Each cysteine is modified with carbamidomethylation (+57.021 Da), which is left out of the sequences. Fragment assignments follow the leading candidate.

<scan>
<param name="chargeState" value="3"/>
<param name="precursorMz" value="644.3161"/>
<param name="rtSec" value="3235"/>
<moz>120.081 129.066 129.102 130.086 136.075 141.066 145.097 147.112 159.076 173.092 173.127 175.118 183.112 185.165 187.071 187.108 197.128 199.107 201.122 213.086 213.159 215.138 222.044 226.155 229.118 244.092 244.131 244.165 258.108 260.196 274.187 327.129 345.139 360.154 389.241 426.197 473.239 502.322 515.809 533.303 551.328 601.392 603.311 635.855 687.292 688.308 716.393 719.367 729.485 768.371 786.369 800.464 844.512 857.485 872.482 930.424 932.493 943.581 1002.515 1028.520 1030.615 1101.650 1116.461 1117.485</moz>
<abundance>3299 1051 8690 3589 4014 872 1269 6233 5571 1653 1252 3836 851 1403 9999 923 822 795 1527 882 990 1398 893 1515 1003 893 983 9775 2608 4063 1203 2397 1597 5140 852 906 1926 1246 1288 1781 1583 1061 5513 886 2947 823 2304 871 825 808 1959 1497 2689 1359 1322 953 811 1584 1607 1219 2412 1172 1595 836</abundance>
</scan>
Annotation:
120.081 → b3-H2O++
129.102 → y1-H2O
130.086 → y1-NH3
147.112 → y1
183.112 → b2-NH3
226.155 → y2-H2O
244.092 → int(GEG)
244.165 → y2
258.108 → int(AGE)
360.154 → int(PFD)
473.239 → int(LPFD)
603.311 → y5
687.292 → b7
716.393 → y6
786.369 → b8
872.482 → y8
930.424 → b10
1116.461 → b12
What it could be:
1) KAGEDGEVSGEGVLPFDPK (prob. 0.99)
Modified residues: none
Formula: C84H131N21O31
Monoisotopic mass: 1929.9320 Da
Precursor error: -2.9 ppm
Intensity explained: 44%
Protein: Activating signal cointegrator 1 complex subunit 3 (Ascc3, E9PZJ8)
Residues: 353-371
Organism: Mus musculus

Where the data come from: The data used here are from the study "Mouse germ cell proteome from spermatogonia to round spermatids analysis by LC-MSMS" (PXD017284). The biological source of the sample is Mus musculus. The sample: material: male germ cells; fraction: fraction 1. The proteins were cleaved with trypsin. Which instrument and fragmentation? Q Exactive HF and HCD.